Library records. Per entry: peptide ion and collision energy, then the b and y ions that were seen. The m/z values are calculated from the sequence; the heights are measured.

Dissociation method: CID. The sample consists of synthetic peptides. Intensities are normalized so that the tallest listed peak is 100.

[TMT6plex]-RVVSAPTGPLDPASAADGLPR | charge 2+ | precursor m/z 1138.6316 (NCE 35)
peak 442.277 22 (y4),
peak 661.885 2 (b11²⁺),
peak 742.477 2 (b5),
peak 917.997 1 (b17²⁺),
peak 946.507 1 (b18²⁺),
peak 954.500 90 (y10),
peak 1003.049 1 (b19²⁺),
peak 1051.576 3 (b20²⁺),
peak 1094.652 3 (b9),
peak 1207.736 1 (b10),
peak 1322.763 100 (b11),
peak 1534.786 2 (y16),
peak 1834.986 15 (b17)

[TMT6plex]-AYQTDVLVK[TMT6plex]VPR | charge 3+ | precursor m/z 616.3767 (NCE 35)
peak 272.172 2 (y2),
peak 301.207 2 (b1),
peak 371.240 1 (y3),
peak 414.287 2 (y5²⁺),
peak 464.271 1 (b2),
peak 470.829 3 (y6²⁺),
peak 520.363 100 (y7²⁺),
peak 577.877 2 (y8²⁺),
peak 592.329 3 (b3),
peak 628.400 2 (y9²⁺),
peak 692.430 2 (y10²⁺),
peak 693.377 2 (b4),
peak 728.498 4 (y4),
peak 738.945 12 (b9²⁺),
peak 773.961 6 (y11²⁺),
peak 788.479 8 (b10²⁺),
peak 808.404 41 (b5),
peak 827.566 3 (y5),
peak 837.006 3 (b11²⁺),
peak 907.472 4 (b6),
peak 940.651 2 (y6),
peak 1020.556 2 (b7)

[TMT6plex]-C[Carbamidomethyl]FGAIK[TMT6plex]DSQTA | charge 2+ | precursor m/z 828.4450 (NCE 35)
peak 390.201 7 (b1),
peak 496.285 2 (y7²⁺),
peak 537.269 4 (b2),
peak 568.339 10 (b6²⁺),
peak 594.291 3 (b3),
peak 625.852 100 (b7²⁺),
peak 665.328 8 (b4),
peak 669.368 8 (b8²⁺),
peak 733.397 33 (b9²⁺),
peak 778.412 6 (b5),
peak 783.921 16 (b10²⁺),
peak 878.478 8 (y6),
peak 991.562 4 (y7),
peak 1062.599 2 (y8),
peak 1119.621 8 (y9),
peak 1135.670 1 (b6),
peak 1250.697 1 (b7),
peak 1266.689 7 (y10)

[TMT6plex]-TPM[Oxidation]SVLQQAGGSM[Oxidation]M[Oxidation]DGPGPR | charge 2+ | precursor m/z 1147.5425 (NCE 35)
peak 483.267 100 (y5),
peak 761.406 9 (b5),
peak 982.437 9 (y19²⁺),
peak 1002.549 9 (b7),
peak 1093.440 18 (y11),
peak 1130.608 9 (b8),
peak 1201.645 9 (b9),
peak 1811.818 27 (b15)

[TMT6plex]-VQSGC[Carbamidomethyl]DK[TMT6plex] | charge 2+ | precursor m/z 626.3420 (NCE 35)
peak 329.239 30 (b1),
peak 376.276 95 (y1),
peak 457.297 25 (b2),
peak 462.226 1 (y6²⁺),
peak 491.303 5 (y2),
peak 544.329 12 (b3),
peak 601.351 8 (b4),
peak 651.333 5 (y3),
peak 708.355 18 (y4),
peak 761.381 5 (b5),
peak 795.387 31 (y5),
peak 876.408 100 (b6),
peak 923.445 30 (y6)

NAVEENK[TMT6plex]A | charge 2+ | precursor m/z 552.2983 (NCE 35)
peak 186.087 4 (b2),
peak 285.156 20 (b3),
peak 345.703 1 (y4²⁺),
peak 410.224 1 (y5²⁺),
peak 414.198 7 (b4),
peak 447.313 9 (y2),
peak 459.758 15 (y6²⁺),
peak 495.277 11 (y7²⁺),
peak 507.775 100 (b7²⁺),
peak 543.241 73 (b5),
peak 561.356 11 (y3),
peak 657.284 3 (b6),
peak 690.398 14 (y4),
peak 819.441 42 (y5),
peak 918.509 9 (y6)

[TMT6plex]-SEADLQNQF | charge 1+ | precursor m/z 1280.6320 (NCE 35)
peak 446.245 13 (b2),
peak 517.282 10 (b3),
peak 632.309 100 (b4),
peak 745.393 35 (b5),
peak 873.452 66 (b6),
peak 964.437 1 (y8),
peak 987.494 47 (b7),
peak 1115.553 87 (b8)

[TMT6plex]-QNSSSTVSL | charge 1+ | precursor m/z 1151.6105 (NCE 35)
peak 358.229 5 (b1),
peak 472.272 8 (b2),
peak 559.304 10 (b3),
peak 646.336 15 (b4),
peak 733.368 21 (b5),
peak 834.415 64 (b6),
peak 933.484 100 (b7),
peak 1020.516 53 (b8)